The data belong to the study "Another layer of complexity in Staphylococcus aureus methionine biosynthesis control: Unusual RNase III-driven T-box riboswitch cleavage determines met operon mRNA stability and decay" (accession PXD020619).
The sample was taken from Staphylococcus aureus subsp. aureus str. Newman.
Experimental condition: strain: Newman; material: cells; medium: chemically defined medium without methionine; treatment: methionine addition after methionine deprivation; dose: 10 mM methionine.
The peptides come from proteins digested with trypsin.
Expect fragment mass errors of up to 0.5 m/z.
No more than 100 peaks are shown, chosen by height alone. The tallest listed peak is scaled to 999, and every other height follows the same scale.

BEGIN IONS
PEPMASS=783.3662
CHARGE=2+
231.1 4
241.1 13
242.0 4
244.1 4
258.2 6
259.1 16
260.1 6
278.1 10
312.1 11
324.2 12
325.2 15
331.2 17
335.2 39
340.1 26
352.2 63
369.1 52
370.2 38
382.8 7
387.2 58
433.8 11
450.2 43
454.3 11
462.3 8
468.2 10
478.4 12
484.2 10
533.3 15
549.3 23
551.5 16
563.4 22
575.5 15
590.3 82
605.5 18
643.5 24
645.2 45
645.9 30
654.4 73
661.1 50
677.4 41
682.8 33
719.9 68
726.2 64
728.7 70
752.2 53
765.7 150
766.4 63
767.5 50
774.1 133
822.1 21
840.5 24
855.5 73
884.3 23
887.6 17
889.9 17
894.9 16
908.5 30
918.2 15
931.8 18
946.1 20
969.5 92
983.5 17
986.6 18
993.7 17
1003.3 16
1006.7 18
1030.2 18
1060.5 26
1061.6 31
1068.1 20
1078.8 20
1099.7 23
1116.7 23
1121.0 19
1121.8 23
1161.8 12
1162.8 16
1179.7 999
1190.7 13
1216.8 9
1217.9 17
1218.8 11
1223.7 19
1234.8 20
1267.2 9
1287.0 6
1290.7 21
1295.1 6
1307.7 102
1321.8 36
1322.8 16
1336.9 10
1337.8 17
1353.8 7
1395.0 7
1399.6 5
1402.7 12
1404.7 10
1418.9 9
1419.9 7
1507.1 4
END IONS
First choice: (+57.02)-NSQPLNEYIDGMK (moderate, 65%)
Ions assigned: y10 at 1179.7 | p-H2O^2 at 774.1 | y11 at 1307.7 | y8 at 969.5 | y10^2 at 590.3 | y7 at 855.5 | y11^2 at 654.4 | b3 at 387.2 | b3-H2O at 369.1 | y4 at 450.2 | y3 at 335.2 | b7 at 840.5 | b9 at 1116.7 | b9-NH3 at 1099.7 | y5 at 563.4 | y11-NH3 at 1290.7